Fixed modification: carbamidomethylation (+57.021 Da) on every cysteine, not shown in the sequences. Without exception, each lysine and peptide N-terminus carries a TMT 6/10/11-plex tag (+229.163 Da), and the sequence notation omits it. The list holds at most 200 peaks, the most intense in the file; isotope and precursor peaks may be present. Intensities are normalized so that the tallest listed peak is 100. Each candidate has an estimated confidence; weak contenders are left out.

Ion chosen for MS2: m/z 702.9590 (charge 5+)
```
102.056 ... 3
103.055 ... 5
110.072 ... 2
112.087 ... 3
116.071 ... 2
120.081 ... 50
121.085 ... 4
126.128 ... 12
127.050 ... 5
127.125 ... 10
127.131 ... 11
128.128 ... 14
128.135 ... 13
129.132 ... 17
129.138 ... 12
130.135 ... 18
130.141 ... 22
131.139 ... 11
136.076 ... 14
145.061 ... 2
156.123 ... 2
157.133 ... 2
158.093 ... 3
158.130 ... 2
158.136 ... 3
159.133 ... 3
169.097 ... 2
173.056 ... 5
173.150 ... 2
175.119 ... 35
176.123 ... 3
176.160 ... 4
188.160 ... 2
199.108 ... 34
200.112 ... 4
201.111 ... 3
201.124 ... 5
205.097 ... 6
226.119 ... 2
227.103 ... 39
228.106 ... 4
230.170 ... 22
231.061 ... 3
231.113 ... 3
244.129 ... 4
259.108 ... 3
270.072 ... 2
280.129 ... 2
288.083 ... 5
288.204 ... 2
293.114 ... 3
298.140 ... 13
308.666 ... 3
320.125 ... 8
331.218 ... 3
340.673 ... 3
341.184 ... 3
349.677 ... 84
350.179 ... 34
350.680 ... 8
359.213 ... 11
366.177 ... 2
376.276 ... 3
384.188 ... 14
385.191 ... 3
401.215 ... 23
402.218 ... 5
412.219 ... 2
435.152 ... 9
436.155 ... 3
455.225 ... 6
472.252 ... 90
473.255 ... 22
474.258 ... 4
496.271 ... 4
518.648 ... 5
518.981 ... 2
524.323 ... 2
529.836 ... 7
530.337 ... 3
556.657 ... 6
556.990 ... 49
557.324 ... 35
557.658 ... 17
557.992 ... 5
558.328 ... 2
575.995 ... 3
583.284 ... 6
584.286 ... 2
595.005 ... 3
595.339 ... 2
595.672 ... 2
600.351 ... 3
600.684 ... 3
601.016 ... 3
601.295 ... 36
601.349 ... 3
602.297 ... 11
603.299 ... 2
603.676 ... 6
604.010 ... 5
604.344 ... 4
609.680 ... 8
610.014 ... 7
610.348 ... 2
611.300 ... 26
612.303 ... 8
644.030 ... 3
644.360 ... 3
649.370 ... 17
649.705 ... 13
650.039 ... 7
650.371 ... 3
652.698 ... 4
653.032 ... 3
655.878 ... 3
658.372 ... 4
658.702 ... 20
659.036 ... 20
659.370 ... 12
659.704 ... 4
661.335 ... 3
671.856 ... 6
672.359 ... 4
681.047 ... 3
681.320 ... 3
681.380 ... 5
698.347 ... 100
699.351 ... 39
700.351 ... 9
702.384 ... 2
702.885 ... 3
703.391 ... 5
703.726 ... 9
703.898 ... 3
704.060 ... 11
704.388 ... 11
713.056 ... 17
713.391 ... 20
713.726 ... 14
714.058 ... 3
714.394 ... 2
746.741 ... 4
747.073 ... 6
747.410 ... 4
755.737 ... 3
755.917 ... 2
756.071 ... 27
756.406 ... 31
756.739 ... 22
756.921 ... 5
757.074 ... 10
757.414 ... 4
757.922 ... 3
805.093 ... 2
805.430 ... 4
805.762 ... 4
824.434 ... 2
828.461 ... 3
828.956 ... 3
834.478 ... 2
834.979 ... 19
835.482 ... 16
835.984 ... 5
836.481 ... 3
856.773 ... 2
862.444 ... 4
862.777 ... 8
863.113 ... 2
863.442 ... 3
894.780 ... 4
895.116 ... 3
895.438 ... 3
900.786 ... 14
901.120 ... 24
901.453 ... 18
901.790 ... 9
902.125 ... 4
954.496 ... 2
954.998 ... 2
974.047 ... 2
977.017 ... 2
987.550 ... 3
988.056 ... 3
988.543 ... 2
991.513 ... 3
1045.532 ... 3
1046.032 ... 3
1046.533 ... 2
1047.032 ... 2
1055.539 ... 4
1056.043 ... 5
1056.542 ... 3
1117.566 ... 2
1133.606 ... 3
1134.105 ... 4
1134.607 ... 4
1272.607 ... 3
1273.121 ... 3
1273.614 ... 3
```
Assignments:
imm E 102.056
imm H 110.072
imm R-NH3 112.087
imm F 120.081
imm F iso1 121.085
tag reporter 126.128
tag reporter 127.125
tag reporter 127.131
tag reporter 128.128
tag reporter 128.135
tag reporter 129.132
tag reporter 129.138
tag reporter 130.135
tag reporter 130.141
tag reporter 131.139
imm Y 136.076
int(DG-CO) 145.061
y1-NH3 158.093
int(AP) 169.097
int(DG) 173.056
y1 175.119
y1 iso1 176.123
int(PE-CO) 199.108
int(PE-CO) iso1 200.112
y3++ 201.111
int(FG) 205.097
int(PE) 227.103
int(PE) iso1 228.106
whole tag 230.170
int(DD) 231.061
int(PEA-H2O) 280.129
int(GDD) 288.083
int(YE) 293.114
int(PEA) 298.140
int(FGD) 320.125
a1 331.218
y6-H2O++ 340.673
y6++ 349.677
y6++ iso1 350.179
y6++ iso2 350.680
b1 359.213
y3-NH3 384.188
y3-NH3 iso1 385.191
y3 401.215
y3 iso1 402.218
int(FGDD) 435.152
int(FGDD) iso1 436.155
y4-NH3 455.225
y4 472.252
y4 iso1 473.255
y4 iso2 474.258
b2 496.271
b7+++ 518.648
b7+++ iso1 518.981
b8+++ 556.990
b8+++ iso1 557.324
b8+++ iso2 557.658
b8+++ iso3 557.992
b9+++ 575.995
y5-H2O 583.284
y5-H2O iso1 584.286
y5 601.295
y5 iso1 602.297
y5 iso2 603.299
b10+++ 609.680
b10+++ iso1 610.014
b10+++ iso2 610.348
b3 611.300
b3 iso1 612.303
b11+++ 658.702
b11+++ iso1 659.036
b11+++ iso2 659.370
b11+++ iso3 659.704
y6-NH3 681.320
y6 698.347
y6 iso1 699.351
y6 iso2 700.351
b12+++ 713.056
b12+++ iso1 713.391
b12+++ iso2 713.726
b12+++ iso3 714.058
b13+++ 756.071
b13+++ iso1 756.406
b13+++ iso2 756.739
b13+++ iso3 757.074
b14+++ 805.093
b14+++ iso1 805.430
b14+++ iso2 805.762
b8++ 834.979
b8++ iso1 835.482
b8++ iso2 835.984
b8++ iso3 836.481
b16+++ 862.444
b16+++ iso1 862.777
b16+++ iso2 863.113
b16+++ iso3 863.442
b17+++ 900.786
b17+++ iso1 901.120
b17+++ iso2 901.453
b17+++ iso3 901.790
b11++ 987.550
b11++ iso1 988.056
b13++ 1133.606
b13++ iso1 1134.105
b13++ iso2 1134.607
ID: EHDVKKEDGTFYEFGDDIPEAPER
Match confidence: very strong, 99%
Mods: only the fixed ones | Chemical formula: C148[13C]12H239N34[15N]3O51 | Theoretical neutral mass: 3509.7559 Da | Explained intensity: 81% | Cleavages seen: 18 of 23 | From protein: Asparagine--tRNA ligase, cytoplasmic (Nars1, Q8BP47) | Location: 413-436 | Taxon: Mus musculus | Residues the ladder does not order: V4-E7, G15-D16, P22-E23

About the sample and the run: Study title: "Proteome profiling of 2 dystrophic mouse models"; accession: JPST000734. Source organism: Mus musculus. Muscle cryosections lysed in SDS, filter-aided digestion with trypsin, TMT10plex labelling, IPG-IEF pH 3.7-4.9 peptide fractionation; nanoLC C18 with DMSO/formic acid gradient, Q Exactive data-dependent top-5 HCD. Conditions of this sample: strain: C57BL/6 background; material: tibialis anterior muscle; health: mixed: healthy and Duchenne muscular dystrophy models; time: 80 weeks of age; multiplexed genotypes: wild type, mdx, mdx52 (3 mice each); fraction: IEF fraction 30. Protease used: trypsin. These are HCD spectra acquired on Q Exactive.